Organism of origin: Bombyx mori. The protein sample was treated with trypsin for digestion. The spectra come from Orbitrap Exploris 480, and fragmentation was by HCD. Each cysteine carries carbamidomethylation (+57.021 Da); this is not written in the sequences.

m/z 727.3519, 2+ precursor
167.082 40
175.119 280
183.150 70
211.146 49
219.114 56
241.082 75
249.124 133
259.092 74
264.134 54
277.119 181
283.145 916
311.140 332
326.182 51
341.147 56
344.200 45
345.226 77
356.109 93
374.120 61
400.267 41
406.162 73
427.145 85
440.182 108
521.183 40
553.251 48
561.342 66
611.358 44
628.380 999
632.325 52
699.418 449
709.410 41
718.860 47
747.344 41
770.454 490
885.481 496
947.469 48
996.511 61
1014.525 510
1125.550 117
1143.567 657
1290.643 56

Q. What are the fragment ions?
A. 628.380 -> y6; 283.145 -> a2; 1143.567 -> y11; 1014.525 -> y10; 885.481 -> y9; 770.454 -> y8; 699.418 -> y7; 311.140 -> b2; 175.119 -> y1; 277.119 -> FE internal; 249.124 -> FE-CO internal; 1125.550 -> y11-H2O; 440.182 -> b3; 356.109 -> EED-H2O internal; 345.226 -> y3; 241.082 -> EE-H2O internal; 259.092 -> EE internal; 406.162 -> FEE internal; 374.120 -> EED internal; 996.511 -> y10-H2O; 1290.643 -> y12; 611.358 -> y6-NH3

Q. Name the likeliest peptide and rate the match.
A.
#1 YFEEDAAPSVAVR | almost certain, 99%

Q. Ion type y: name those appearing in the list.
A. y1, y3, y6, y7, y8, y9, y10, y11 and y12.